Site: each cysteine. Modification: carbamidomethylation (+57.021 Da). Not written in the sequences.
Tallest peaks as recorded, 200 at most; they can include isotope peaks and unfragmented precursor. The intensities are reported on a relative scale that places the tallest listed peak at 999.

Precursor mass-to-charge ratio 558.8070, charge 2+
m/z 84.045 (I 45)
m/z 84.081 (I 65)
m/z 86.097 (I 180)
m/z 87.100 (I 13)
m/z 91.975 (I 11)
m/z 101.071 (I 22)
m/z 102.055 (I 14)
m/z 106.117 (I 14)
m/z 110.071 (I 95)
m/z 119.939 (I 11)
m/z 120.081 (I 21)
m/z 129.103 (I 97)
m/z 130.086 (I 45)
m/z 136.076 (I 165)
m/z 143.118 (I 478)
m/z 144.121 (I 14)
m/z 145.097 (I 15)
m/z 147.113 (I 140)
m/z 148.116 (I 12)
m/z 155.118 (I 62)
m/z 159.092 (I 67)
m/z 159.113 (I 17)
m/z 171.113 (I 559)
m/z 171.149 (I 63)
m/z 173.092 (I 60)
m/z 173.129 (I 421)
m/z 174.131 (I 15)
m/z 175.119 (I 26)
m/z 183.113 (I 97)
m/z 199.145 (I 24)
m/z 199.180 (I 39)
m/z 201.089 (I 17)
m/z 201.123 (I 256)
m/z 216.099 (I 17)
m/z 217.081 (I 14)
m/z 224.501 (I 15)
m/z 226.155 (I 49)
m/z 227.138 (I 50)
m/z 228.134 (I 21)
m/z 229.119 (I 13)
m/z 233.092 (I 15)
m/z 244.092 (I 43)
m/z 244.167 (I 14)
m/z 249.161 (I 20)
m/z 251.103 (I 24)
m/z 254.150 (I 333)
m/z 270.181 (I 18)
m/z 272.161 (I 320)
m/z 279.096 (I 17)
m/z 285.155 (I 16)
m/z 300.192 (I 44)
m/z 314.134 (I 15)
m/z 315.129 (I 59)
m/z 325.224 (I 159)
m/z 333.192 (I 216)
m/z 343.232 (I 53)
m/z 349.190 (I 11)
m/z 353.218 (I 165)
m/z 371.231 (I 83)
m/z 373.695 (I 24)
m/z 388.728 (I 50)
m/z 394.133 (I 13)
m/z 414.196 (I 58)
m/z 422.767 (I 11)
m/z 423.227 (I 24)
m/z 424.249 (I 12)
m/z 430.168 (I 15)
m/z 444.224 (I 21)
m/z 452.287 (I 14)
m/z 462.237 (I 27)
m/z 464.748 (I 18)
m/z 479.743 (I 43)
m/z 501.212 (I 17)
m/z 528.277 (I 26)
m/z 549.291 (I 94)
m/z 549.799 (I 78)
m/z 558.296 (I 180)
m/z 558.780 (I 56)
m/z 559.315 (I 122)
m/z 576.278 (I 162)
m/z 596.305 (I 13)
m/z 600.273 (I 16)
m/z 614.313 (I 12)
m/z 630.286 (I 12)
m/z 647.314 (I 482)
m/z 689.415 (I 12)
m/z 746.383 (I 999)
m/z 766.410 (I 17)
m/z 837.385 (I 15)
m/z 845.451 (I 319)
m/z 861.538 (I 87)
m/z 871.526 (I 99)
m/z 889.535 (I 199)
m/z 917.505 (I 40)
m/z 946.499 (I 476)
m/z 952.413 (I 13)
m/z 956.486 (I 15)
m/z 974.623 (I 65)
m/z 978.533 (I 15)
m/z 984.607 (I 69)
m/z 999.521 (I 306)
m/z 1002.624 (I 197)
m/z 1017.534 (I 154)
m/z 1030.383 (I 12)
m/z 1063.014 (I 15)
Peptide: VATVVANEWK
Confidence in the match: confident
Chemical formula: C51H81N13O15
Precursor mass error: +1.7 ppm
Share of listed intensity explained: 72%
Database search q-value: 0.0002
Neutral mass: 1115.599 Da
Residues whose order the peaks leave open: none
Fragment matches: 84.045 (immonium E-H2O) | 84.081 (immonium K-NH3) | 102.055 (immonium E) | 129.103 (y1-H2O) | 130.086 (y1-NH3) | 143.118 (a2) | 144.121 (a2 M+1) | 145.097 (internal-AT-CO) | 147.113 (y1) | 148.116 (y1 M+1) | 159.092 (immonium W) | 171.113 (b2) | 171.149 (internal-VV-CO) | 173.092 (internal-AT) | 173.129 (internal-TV-CO) | 174.131 (internal-TV-CO M+1) | 183.113 (internal-TV-H2O) | 199.145 (internal-VV) | 201.123 (internal-TV) | 216.099 (internal-NE-CO) | 244.092 (internal-NE) | 244.167 (a3) | 254.150 (b3-H2O) | 270.181 (internal-VVA) | 272.161 (b3) | 285.155 (internal-VAN) | 300.192 (internal-TVV) | 315.129 (internal-ANE) | 333.192 (y2) | 343.232 (a4) | 353.218 (b4-H2O) | 371.231 (b4) | 373.695 (y6²⁺) | 414.196 (internal-VANE) | 423.227 (y7²⁺) | 444.224 (y3-H2O) | 452.287 (b5-H2O) | 462.237 (y3) | 464.748 (y8-H2O²⁺) | 501.212 (internal-ANEW) | 576.278 (y4) | 630.286 (y5-NH3) | 647.314 (y5) | 746.383 (y6) | 766.410 (b8-H2O) | 845.451 (y7) | 946.499 (y8) | 999.521 (y9-H2O) | 1017.534 (y9)

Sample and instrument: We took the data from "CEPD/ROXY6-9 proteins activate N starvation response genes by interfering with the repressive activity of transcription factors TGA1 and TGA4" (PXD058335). organism=Arabidopsis thaliana. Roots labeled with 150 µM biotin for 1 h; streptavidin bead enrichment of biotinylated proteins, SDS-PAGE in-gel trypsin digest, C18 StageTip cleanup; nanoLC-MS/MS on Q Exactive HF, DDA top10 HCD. Experimental condition: strain: Col-0; material: root; treatment: biotin 150 µM, 1 h; extract: streptavidin pull-down of biotinylated proteins. Enzyme used for proteolysis: trypsin. MS/MS acquired on Q Exactive HF. Multiply charged fragments may be listed at their singly charged m/z, since the data were charge-deconvoluted.